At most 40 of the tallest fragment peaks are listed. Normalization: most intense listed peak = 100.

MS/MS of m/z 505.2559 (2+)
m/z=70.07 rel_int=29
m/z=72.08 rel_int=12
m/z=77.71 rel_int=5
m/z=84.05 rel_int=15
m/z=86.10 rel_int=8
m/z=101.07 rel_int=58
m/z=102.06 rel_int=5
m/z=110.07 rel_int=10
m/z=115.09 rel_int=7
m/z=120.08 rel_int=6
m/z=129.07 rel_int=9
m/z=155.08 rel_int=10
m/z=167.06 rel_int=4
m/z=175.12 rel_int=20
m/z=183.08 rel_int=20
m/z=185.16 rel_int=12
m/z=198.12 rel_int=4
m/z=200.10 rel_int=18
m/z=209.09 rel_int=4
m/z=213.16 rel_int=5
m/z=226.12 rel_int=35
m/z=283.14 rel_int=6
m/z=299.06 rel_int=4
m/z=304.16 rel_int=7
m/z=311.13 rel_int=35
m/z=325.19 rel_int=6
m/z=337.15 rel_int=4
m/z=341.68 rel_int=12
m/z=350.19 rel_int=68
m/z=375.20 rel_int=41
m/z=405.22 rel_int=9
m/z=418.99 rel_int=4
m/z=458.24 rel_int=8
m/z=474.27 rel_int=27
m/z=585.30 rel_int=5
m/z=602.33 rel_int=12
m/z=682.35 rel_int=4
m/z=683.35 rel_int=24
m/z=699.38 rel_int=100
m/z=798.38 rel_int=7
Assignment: (pyro)-QAQPQVAER
Match confidence: very strong, 99%
Formula: C42H68N14O15 | Precursor error: -1.6 ppm | Explained intensity: 82% | Protein match: DUF3576 domain-containing protein (Pden_2764, A1B5Q4) | Protein positions: 46-54
Annotation:
175.12 → y1
304.16 → y2
375.20 → y3
474.27 → y4
602.33 → y5
699.38 → y6
350.19 → y6^2
183.08 → b2
311.13 → b3
585.30 → y5-NH3
682.35 → y6-NH3
341.68 → y6-NH3^2
405.22 → y7-H2O^2
84.05 → a1
155.08 → a2
283.14 → a3
198.12 → internal QP-CO
200.10 → internal AQ
226.12 → internal QP
325.19 → internal PQV
70.07 → Imm-P
72.08 → Imm-V
101.07 → Imm-Q
102.06 → Imm-E

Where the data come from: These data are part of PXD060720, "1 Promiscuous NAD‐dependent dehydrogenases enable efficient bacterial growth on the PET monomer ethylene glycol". Sample from Paracoccus denitrificans SD1. Sample conditions: material: cells. The proteins had been digested by trypsin. Acquisition: HCD on Orbitrap Exploris 480.